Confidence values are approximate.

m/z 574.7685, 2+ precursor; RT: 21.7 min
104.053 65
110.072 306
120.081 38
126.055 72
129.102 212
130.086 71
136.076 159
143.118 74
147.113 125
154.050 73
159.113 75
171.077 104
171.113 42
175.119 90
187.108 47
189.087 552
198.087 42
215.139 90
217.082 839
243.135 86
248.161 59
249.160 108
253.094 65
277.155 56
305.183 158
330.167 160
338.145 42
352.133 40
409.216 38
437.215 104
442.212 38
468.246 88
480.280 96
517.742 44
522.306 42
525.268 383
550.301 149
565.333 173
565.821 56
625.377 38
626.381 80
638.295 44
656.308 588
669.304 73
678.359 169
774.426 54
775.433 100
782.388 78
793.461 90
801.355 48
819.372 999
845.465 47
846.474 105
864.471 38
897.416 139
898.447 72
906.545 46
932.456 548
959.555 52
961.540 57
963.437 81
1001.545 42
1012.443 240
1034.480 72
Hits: {"SEIYMGYGTK": "confident"}
Formula: C51H77N11O17S
Intensity explained: 61%
Bonds covered: 8 of 9
From protein: NH(3)-dependent NAD(+) synthetase (nadE, Q6LXK1)
Location: 144-153
Protein's organism: Methanococcus maripaludis
Precursor neutral mass: 1147.522 Da
Order not fixed by the main ion series: S1-E2
Assignments:
  819.372 y(7)
  217.082 b(2)
  656.308 y(6)
  189.087 a(2)
  932.456 y(8)
  525.268 y(5)
  129.102 y(1)-H2O
  330.167 b(3)
  136.076 Imm-Y
  305.183 y(3)
  147.113 y(1)
  249.160 internal-IY-CO
  215.139 internal-EI-CO
  468.246 y(4)
  243.135 internal-EI
  130.086 y(1)-NH3
  104.053 Imm-M
  248.161 y(2)
  277.155 internal-IY
  801.355 y(7)-H2O
  638.295 y(6)-H2O
  352.133 internal-YMG

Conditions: The study covers Nitratidesulfovibrio vulgaris str. Hildenborough and Methanococcus maripaludis S2. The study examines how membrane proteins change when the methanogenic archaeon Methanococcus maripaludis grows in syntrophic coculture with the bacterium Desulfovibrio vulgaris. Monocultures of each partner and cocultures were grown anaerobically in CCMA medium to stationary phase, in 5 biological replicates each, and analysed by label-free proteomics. Experimental condition: treatment: monoculture; material: whole cells; medium: CCMA medium, anaerobic, 37 °C; time: stationary phase. The digest was prepared with trypsin. The measurements used Orbitrap Exploris 480 as the mass spectrometer and HCD for fragmentation.